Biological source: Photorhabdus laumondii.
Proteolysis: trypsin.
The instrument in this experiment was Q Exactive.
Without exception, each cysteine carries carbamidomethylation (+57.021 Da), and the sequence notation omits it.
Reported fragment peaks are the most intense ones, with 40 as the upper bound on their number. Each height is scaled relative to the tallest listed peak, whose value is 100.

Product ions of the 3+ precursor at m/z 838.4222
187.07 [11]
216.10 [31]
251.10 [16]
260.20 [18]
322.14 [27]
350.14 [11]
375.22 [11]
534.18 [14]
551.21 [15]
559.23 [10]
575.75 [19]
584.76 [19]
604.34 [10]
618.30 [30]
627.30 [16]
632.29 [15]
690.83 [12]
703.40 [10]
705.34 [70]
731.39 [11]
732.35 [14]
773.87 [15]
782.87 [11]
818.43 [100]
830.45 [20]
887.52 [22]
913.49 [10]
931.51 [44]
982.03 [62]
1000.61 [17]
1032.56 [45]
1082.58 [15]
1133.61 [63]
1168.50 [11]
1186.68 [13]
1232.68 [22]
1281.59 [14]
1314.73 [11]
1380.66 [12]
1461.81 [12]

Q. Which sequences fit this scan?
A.
#1 AN[Deamidated]YSNPPAHGASIVTTILSNEDLK (prob. 0.98)

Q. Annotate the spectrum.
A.
m/z 187.07: b2+
m/z 216.10: GAS internal
m/z 251.10: YS internal
m/z 260.20: y2+
m/z 322.14: a3+
m/z 350.14: b3+
m/z 375.22: y3+
m/z 534.18: b5-NH3+
m/z 551.21: b5+
m/z 575.75: b12-H2O++
m/z 584.76: b12++
m/z 632.29: b13-H2O++
m/z 690.83: b14++
m/z 705.34: y6+
m/z 732.35: b15-H2O++
m/z 782.87: b16-H2O++
m/z 818.43: y7+
m/z 931.51: y8+
m/z 982.03: y19++
m/z 1032.56: y9+
m/z 1082.58: y21++
m/z 1133.61: y10+
m/z 1168.50: b12+
m/z 1232.68: y11+
m/z 1281.59: b13+
m/z 1380.66: b14+

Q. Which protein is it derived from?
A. Aminotransferase (GPY51_00350, A0A6L9JIC2), residues 281 to 304.

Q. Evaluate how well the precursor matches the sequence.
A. With a calculated m/z of 838.4221, the error comes to +0.1 ppm.